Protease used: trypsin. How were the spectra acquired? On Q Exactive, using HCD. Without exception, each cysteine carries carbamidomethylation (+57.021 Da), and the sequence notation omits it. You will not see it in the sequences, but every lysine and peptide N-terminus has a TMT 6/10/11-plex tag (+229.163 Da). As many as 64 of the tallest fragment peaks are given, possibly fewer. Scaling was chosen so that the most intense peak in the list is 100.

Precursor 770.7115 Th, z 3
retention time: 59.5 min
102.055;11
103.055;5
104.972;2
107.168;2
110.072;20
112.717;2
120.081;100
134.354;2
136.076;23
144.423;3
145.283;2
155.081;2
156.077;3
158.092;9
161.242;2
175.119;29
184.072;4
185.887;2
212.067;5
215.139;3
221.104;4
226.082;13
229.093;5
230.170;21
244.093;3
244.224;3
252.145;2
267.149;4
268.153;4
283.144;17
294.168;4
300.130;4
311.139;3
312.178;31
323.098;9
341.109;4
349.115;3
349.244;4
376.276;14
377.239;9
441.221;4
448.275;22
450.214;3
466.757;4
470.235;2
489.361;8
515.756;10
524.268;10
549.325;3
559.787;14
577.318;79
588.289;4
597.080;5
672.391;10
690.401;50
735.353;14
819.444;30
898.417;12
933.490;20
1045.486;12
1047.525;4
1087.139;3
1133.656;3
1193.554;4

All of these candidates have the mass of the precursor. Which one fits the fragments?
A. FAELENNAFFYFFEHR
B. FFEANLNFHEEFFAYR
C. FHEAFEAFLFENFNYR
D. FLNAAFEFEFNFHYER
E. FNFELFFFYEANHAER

A: FAELENNAFFYFFEHR.

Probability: 99%
Interpreted peaks: {"175.119": "y1", "312.178": "y2", "441.221": "y3", "588.289": "y4", "735.353": "y5", "898.417": "y6", "1045.486": "y7", "377.239": "b1", "448.275": "b2", "577.318": "b3", "690.401": "b4", "819.444": "b5", "933.490": "b6", "1047.525": "b7", "158.092": "y1-NH3", "294.168": "y2-H2O", "672.391": "b4-H2O", "349.244": "a1", "549.325": "a3", "226.082": "int EN-H2O", "229.093": "int NN", "244.093": "int EN", "283.144": "int FY-CO", "300.130": "int NNA", "311.139": "int FY", "102.055": "E immonium", "110.072": "H immonium", "120.081": "F immonium", "136.076": "Y immonium", "230.170": "tag ion"}